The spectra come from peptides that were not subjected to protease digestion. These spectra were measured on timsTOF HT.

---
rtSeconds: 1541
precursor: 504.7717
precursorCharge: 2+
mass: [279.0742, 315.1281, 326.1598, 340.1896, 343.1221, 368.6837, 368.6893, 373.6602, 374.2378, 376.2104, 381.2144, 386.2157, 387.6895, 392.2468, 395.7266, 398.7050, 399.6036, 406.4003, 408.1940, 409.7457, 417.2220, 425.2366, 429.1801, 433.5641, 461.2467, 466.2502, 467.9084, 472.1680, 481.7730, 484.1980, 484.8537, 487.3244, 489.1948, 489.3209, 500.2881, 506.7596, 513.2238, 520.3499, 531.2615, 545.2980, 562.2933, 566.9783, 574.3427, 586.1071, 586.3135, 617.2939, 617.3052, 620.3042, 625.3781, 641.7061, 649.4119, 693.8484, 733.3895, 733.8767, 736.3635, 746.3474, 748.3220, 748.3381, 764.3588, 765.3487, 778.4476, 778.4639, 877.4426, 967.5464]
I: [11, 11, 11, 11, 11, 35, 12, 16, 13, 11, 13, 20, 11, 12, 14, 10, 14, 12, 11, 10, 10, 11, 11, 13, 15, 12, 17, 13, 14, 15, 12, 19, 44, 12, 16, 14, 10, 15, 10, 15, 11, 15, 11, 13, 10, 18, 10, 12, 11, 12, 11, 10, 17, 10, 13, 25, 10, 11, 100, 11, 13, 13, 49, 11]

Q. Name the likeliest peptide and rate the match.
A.
1) SGSEQKFLL | 99%

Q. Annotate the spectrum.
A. 520.3499 [y4], 489.1948 [b5], 617.2939 [b6], 764.3588 [b7], 877.4426 [b8], 343.1221 [b4-H2O], 472.1680 [b5-NH3], 746.3474 [b7-H2O], 736.3635 [a7]